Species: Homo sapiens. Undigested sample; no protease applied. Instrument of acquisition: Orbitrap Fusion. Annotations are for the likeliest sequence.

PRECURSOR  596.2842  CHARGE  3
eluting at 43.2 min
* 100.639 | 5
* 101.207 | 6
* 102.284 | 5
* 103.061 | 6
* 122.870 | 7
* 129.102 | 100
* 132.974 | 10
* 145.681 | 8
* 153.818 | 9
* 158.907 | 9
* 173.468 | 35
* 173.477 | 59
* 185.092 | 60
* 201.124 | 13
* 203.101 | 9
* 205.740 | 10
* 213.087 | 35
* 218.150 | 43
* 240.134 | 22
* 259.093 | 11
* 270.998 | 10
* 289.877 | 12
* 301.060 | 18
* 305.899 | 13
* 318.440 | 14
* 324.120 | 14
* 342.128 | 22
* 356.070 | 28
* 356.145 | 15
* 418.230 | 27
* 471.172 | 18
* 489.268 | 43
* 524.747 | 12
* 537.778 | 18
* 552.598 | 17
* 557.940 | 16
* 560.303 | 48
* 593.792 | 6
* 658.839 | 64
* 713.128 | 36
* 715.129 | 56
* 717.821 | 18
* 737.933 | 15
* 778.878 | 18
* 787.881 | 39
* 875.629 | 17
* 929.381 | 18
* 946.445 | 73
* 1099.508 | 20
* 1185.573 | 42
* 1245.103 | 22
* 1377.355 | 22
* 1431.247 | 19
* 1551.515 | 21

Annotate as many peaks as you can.
185.09 a2+ | 201.12 y2-NH3+ | 213.09 b2+ | 218.15 y2+ | 259.09 int EE | 324.12 b3-H2O+ | 342.13 b3+ | 356.15 int PEE | 418.23 y4+ | 471.17 b4+ | 489.27 y5+ | 537.78 y10++ | 557.94 y15+++ | 560.30 y6+ | 658.84 y12++ | 778.88 y14-H2O++ | 787.88 y14++ | 946.45 y9+ | 1185.57 y11-H2O+

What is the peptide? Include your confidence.
DPEEIEKEEQAAAEKA
Match probability: 99%